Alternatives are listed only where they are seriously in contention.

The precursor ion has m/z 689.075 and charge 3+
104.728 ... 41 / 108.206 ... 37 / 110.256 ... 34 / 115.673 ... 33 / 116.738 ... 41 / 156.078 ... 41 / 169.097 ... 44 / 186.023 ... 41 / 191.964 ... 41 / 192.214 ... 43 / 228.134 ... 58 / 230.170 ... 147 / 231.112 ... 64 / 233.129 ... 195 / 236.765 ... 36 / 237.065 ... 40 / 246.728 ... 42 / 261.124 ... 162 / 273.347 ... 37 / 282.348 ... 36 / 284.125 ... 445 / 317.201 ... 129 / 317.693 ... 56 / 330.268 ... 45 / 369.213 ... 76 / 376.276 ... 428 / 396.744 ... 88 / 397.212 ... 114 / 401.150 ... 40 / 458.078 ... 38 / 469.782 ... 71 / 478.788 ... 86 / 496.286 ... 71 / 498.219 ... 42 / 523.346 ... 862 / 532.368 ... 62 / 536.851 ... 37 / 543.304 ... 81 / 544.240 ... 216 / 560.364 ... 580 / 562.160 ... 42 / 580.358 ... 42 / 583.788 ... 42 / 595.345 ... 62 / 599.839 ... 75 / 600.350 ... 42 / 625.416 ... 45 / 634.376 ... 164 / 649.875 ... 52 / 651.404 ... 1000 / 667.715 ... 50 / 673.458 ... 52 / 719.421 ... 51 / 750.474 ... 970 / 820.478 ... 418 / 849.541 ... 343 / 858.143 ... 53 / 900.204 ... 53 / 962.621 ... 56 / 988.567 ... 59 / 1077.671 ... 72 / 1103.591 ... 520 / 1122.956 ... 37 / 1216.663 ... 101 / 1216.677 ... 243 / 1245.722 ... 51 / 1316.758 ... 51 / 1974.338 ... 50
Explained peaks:
169.10,internal PA
228.13,internal VQ
230.17,tag ion
233.13,internal PY-CO
261.12,internal PY
284.13,internal PAD
317.69,y3-NH3 2+
376.28,y1
523.35,y2
532.37,a3
544.24,internal PYPAD
560.36,b3
595.35,internal PADIVV
599.84,b9-H2O 2+
634.38,y3-NH3
651.40,y3
750.47,y4
820.48,b5
849.54,y5
962.62,y6
988.57,b7
1103.59,b8
1216.68,b9
ID: TTK[TMT6plex]PYPADIVVQFK[TMT6plex] 99%
Calculated mass: 2064.2025 Da
Backbone bonds with an ion: 9 of 13
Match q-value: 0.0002
Protein match: Contactin-1 (Cntn1, P12960)
Protein positions: 236-249
Residues whose order the peaks leave open: T1-K3, P4-Y5, P6-A7

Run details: The origin of the sample is Mus musculus. Proteins were subjected to digestion with trypsin. Source instrument: LTQ Orbitrap Velos. Note that fragments of known charge are reported as if singly charged.